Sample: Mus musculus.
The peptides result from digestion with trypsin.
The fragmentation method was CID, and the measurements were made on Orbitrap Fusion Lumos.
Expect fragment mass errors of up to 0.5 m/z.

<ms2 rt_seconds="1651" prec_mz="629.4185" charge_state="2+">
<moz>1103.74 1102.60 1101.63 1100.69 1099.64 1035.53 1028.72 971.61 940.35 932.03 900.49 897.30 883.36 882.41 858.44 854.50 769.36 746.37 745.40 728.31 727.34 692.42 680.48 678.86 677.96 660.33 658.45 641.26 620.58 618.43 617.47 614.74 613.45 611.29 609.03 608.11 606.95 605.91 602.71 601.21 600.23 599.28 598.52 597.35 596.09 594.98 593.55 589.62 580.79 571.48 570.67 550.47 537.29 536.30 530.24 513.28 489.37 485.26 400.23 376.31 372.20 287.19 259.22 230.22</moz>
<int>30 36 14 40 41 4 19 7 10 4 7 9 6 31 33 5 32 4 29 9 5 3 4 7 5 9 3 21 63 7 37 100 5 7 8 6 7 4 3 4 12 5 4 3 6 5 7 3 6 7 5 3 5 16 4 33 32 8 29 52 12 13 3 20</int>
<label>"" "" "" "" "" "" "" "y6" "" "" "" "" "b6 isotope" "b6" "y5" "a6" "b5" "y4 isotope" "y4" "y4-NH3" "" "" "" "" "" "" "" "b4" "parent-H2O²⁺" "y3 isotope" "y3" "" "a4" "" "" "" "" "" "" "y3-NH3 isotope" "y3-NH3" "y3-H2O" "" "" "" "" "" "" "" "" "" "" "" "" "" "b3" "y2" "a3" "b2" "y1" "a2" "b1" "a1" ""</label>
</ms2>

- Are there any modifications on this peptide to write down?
  Yes, record a TMT 6/10/11-plex tag on the N-terminus and a TMT 6/10/11-plex tag on K7.

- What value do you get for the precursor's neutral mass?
  1256.822 Da, calculated as (m/z − 1.00728) × 2.

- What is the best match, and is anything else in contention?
  [+229.1629]-GLLQQIK[+229.1629]
Reliability: 0.99
Could also be: none close

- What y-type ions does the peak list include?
  y1, y2, y3, y4, y5 and y6.

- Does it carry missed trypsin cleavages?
  No missed cleavages.

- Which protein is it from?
  Alpha-1,3-mannosyl-glycoprotein 2-beta-N-acetylglucosaminyltransferase (Mgat1, P27808), residues 70 to 76.

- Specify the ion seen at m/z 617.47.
  The signal at m/z 617.47 is annotated y3: the last 3 residues (QIK), charge 1+.